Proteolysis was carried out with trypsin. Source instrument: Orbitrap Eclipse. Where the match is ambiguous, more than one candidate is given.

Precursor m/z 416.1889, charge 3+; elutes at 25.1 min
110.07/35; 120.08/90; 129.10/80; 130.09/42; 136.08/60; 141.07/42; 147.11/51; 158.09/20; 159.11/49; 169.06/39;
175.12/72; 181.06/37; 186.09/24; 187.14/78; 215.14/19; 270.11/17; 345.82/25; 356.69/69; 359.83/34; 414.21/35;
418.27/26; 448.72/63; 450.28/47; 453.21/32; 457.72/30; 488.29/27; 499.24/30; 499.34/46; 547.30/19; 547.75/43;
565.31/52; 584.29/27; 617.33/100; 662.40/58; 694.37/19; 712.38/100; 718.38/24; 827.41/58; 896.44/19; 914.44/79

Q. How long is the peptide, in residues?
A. It has 10 residues.

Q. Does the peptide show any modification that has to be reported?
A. Yes. To report: oxidation on M3.

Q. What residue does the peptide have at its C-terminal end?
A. K = lysine.

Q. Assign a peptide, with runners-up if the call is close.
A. ANM(+15.99)SDFDRFK
Posterior probability: 99%

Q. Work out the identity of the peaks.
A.
712.38 y5
120.08 immonium F
129.10 y1-H2O
914.44 y7
356.69 y5++
448.72 y7-H2O++
827.41 y6
565.31 y4
147.11 y1
450.28 y3
130.09 y1-NH3
169.06 b2-NH3
414.21 y6++
457.72 y7++
186.09 b2
158.09 a2
694.37 y5-H2O
547.30 y4-H2O

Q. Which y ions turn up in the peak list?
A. y1, y3, y4, y5, y6 and y7.